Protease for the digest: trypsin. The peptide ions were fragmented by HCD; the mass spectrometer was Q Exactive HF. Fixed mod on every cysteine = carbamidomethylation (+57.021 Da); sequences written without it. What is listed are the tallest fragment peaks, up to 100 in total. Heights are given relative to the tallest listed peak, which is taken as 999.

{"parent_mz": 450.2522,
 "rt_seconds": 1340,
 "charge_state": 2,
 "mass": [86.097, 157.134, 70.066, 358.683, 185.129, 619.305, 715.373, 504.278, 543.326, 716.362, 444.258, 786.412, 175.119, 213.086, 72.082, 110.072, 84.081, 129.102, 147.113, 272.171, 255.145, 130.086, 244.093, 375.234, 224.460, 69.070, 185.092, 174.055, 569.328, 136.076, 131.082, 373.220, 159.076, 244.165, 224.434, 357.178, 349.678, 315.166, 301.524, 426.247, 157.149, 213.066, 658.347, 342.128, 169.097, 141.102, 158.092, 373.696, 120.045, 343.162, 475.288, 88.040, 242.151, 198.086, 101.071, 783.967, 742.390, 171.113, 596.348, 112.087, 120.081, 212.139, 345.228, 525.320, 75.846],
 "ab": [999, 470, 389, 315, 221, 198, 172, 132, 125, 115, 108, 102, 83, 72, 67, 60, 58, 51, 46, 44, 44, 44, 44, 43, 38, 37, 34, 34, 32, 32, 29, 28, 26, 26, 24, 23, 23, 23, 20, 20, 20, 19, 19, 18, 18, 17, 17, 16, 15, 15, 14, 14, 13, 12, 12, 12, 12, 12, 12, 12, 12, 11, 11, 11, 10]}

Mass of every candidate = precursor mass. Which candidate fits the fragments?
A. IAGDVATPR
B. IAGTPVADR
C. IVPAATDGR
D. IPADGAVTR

A, which is IAGDVATPR.

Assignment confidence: 99%
Ion assignments: immonium P = 70.07, immonium V = 72.08, immonium L/I = 86.10, immonium D = 88.04, immonium R-17 = 112.09, a2 = 157.13, y1-17 = 158.09, internal VA = 171.11, y1 = 175.12, b2 = 185.13, b3 = 242.15, internal AGD = 244.09, y2-17 = 255.15, y2 = 272.17, internal AGDV = 343.16, y7-17^2 = 349.68, b4 = 357.18, y3 = 373.22, y4-18 = 426.25, y4 = 444.26, y5-18 = 525.32, y5 = 543.33, y6 = 658.35, y7 = 715.37, y8 = 786.41